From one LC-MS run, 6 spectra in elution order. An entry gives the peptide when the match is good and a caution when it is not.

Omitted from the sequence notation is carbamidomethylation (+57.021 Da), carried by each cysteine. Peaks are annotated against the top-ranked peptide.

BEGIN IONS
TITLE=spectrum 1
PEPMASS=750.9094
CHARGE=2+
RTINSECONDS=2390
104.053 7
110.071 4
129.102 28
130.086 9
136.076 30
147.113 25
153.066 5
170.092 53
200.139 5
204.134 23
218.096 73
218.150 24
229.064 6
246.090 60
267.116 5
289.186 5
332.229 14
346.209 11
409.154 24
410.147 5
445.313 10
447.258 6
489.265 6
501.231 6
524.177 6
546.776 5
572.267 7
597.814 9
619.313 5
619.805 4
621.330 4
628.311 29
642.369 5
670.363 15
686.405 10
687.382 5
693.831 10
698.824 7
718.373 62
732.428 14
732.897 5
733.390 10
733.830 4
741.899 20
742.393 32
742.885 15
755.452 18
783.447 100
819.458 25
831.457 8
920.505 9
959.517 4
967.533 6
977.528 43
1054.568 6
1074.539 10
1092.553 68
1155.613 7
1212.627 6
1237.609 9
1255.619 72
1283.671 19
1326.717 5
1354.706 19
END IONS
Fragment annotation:
| m/z | ion |
|---|---|
| 783.447 | b(8) |
| 718.373 | y(8) |
| 742.393 | p-17(2+) |
| 129.102 | y(1)-18 |
| 147.113 | y(1) |
| 218.150 | y(2) |
| 741.899 | p-18(2+) |
| 1283.671 | b(14) |
| 1354.706 | b(15) |
| 755.452 | a(8) |
| 670.363 | b(7) |
| 346.209 | y(4) |
| 130.086 | y(1)-17 |
| 597.814 | b(13)-18(2+) |
| 831.457 | y(9) |
| 1155.613 | b(12) |
| 1212.627 | b(13) |
| 1054.568 | b(11) |
| 501.231 | int PSSTGA |
| 447.258 | y(5) |
| 967.533 | b(10) |
| 289.186 | y(3) |
| 200.139 | y(2)-18 |
| 1326.717 | a(15) |
| 642.369 | a(7) |
Matches:
  RAASGNIIPSSTGAAK (prob. 99%)
Modified residues: none
Calculated monoisotopic mass: 1499.8056 Da
Mass error: -0.9 ppm
Matched intensity: 39%
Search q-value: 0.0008
Cleavage: one end was not made by the enzyme
Order not fixed by the main ion series: R1-I7, P9-S10

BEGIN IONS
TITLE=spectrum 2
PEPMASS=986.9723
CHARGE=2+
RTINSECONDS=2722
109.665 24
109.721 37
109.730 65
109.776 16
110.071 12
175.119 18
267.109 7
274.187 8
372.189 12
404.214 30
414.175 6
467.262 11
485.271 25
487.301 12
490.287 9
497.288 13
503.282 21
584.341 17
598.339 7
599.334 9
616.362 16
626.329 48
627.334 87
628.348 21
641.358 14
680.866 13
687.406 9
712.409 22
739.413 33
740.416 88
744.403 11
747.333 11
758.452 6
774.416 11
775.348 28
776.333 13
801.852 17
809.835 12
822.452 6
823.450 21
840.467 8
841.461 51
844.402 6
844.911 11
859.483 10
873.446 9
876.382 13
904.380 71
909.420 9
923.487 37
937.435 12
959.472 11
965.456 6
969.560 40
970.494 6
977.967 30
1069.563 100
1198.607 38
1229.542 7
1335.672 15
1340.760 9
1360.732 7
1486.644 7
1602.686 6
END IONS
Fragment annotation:
| m/z | ion |
|---|---|
| 1069.563 | y(9) |
| 904.380 | b(9) |
| 1198.607 | y(10) |
| 977.967 | p-18(2+) |
| 775.348 | b(8) |
| 175.119 | y(1) |
| 1335.672 | y(11) |
| 876.382 | a(9) |
| 487.301 | y(4) |
| 110.071 | H immonium |
| 937.435 | y(17)(2+) |
| 844.911 | y(15)(2+) M+1 |
| 744.403 | y(6) |
| 873.446 | y(7) |
| 1229.542 | b(12) |
| 598.339 | y(5)-18 |
| 1486.644 | b(14) |
| 844.402 | y(15)(2+) |
Matches:
  VGED(-h2o)GPTHEPVEQEAQIR (prob. 20%)
  VGEDGPT(-h2o)HEPVEQEAQIR (prob. 15%)
Same sequence; the site is what is uncertain.

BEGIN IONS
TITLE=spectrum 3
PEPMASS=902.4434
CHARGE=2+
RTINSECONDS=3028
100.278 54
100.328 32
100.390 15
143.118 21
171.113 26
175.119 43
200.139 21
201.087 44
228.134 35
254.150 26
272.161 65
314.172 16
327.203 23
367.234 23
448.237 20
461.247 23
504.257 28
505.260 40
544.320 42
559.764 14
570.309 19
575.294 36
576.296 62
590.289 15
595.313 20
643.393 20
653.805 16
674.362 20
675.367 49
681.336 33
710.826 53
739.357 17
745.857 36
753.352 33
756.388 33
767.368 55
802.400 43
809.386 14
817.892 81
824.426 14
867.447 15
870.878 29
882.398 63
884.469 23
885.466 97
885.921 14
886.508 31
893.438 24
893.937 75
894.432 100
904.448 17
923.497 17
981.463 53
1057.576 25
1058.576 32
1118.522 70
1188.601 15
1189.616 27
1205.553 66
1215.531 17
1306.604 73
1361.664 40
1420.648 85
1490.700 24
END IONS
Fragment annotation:
| m/z | ion |
|---|---|
| 894.432 | p-17(2+) M+1 |
| 893.937 | p-17(2+) |
| 201.087 | b(2) |
| 175.119 | y(1) |
| 802.400 | y(15)(2+) |
| 544.320 | y(5) |
| 1361.664 | y(13) |
| 745.857 | y(14)(2+) |
| 681.336 | y(13)(2+) |
| 1058.576 | y(10) |
| 886.508 | y(8) |
| 1189.616 | y(11) |
| 893.438 | p-18(2+) |
| 1490.700 | y(14) |
| 643.393 | y(6) |
| 595.313 | y(11)(2+) |
| 314.172 | b(3) |
Matches:
  AEIEGDMGDN(deam)KVGLQAR (prob. 85%)
Modified residues: deamidation on N10
Calculated monoisotopic mass: 1802.8469 Da
Mass error: +14.1 ppm
Matched intensity: 28%
Order not fixed by the main ion series: A1-E2, G5-D6, G8-D9, N10-K11, G13-A16

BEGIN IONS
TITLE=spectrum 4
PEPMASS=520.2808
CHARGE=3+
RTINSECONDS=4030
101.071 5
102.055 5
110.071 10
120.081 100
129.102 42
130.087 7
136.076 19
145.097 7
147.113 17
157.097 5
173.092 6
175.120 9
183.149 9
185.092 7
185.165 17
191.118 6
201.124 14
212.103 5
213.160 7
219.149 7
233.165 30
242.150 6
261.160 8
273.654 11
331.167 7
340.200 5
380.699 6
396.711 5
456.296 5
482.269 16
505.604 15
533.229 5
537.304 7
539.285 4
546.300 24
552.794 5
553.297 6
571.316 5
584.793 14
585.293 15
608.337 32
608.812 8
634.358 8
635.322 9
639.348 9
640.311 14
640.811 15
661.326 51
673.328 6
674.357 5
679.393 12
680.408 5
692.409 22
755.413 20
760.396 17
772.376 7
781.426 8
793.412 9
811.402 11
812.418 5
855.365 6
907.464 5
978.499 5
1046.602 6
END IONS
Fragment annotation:
| m/z | ion |
|---|---|
| 120.081 | F immonium |
| 661.326 | y(6) |
| 129.102 | y(1)-18 |
| 546.300 | y(5) |
| 760.396 | y(7) |
| 147.113 | y(1) |
| 273.654 | y(5)(2+) |
| 639.348 | y(12)(2+) |
| 634.358 | b(7)-18 |
| 781.426 | b(8)-18 |
| 130.087 | y(1)-17 |
| 331.167 | y(6)(2+) |
| 185.092 | b(2) |
| 380.699 | y(7)(2+) |
| 907.464 | y(8) |
| 102.055 | E immonium |
| 978.499 | y(9) |
| 157.097 | a(2) |
| 539.285 | y(10)(2+) |
Matches:
  TT(-h2o)PSIVAFVDGGERK (prob. 60%)
  T(-h2o)TPSIVAFVDGGERK (prob. 30%)
Same sequence; the site is what is uncertain.
Taxon: Bacteroides intestinalis

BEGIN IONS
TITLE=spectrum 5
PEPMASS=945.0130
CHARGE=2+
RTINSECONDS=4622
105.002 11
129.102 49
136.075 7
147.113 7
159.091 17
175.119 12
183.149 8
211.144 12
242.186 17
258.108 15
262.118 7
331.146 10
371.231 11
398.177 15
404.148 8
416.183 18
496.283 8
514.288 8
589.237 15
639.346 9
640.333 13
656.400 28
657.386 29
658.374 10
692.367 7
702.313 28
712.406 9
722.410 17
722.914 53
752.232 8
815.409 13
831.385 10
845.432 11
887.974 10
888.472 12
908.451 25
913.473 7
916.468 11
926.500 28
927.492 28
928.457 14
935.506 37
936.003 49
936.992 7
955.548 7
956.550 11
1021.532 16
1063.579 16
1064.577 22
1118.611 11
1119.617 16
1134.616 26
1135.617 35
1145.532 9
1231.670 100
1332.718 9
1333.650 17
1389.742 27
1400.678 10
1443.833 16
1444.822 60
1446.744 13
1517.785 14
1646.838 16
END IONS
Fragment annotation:
| m/z | ion |
|---|---|
| 1231.670 | y(11) |
| 936.003 | p-17(2+) |
| 935.506 | p-18(2+) |
| 1135.617 | y(10) M+1 |
| 1389.742 | y(13) |
| 1134.616 | y(10) |
| 908.451 | y(8) |
| 242.186 | b(2) |
| 1021.532 | y(9) |
| 1646.838 | y(15) |
| 1517.785 | y(14) |
| 815.409 | y(15)-17(2+) |
| 640.333 | b(6)-17 |
| 888.472 | y(16)(2+) M+1 |
| 175.119 | y(1) |
| 371.231 | b(3) |
| 887.974 | y(16)(2+) |
| 1332.718 | y(12) |
| 639.346 | b(6)-18 |
| 692.367 | y(6) |
Matches:
  LKEQGTPIISEIEFAGR picked at isotope +1 (prob. 99%)
Modified residues: none
Calculated monoisotopic mass: 1887.0102 Da
Matched intensity: 39%
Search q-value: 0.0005
Taxon: Bacteroides intestinalis
Order not fixed by the main ion series: S10-E11, I12-G16

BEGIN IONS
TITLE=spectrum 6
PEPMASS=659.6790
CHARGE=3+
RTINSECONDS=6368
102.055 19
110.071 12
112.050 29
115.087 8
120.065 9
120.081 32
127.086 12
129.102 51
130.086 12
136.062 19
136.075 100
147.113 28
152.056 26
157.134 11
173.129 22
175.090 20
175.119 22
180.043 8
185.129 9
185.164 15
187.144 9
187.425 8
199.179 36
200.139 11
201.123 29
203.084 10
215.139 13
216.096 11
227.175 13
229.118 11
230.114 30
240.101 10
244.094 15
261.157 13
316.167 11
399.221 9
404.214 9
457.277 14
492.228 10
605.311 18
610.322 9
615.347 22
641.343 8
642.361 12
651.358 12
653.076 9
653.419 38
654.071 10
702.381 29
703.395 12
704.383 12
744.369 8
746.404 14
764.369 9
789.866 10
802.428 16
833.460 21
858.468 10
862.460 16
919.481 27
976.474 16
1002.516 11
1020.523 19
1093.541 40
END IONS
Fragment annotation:
| m/z | ion |
|---|---|
| 129.102 | y(1)-18 |
| 147.113 | y(1) |
| 919.481 | y(9) |
| 175.090 | a(2) |
| 1020.523 | y(10) |
| 102.055 | E immonium |
| 605.311 | y(5) |
| 862.460 | y(8) |
| 130.086 | y(1)-17 |
| 704.383 | y(6) |
| 316.167 | b(3) |
| 1002.516 | y(10)-18 |
| 203.084 | b(2) |
| 492.228 | y(4) |
| 744.369 | b(7) |
Matches:
  AMLEDIAVLTGGTVISEEK picked at isotope +1 (prob. 99%)
Modified residues: none
Calculated monoisotopic mass: 1975.0184 Da
Matched intensity: 24%
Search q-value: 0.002
Taxon: Parabacteroides distasonis
Order not fixed by the main ion series: A1-M2, E4-A7, V8-L9, G12-T13, S16-E18

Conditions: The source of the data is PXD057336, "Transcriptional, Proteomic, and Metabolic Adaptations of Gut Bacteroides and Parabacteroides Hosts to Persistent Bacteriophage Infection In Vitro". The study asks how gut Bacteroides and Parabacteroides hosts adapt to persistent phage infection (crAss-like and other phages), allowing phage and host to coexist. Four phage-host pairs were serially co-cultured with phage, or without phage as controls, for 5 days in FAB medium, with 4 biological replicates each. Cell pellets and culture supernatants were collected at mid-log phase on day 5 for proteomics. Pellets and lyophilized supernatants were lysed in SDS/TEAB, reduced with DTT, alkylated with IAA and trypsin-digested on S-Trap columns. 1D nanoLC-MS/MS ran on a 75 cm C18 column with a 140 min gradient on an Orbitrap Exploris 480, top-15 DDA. The protein sample was treated with trypsin for digestion. For these measurements the instrument was Orbitrap Exploris 480 and fragmentation was done by HCD.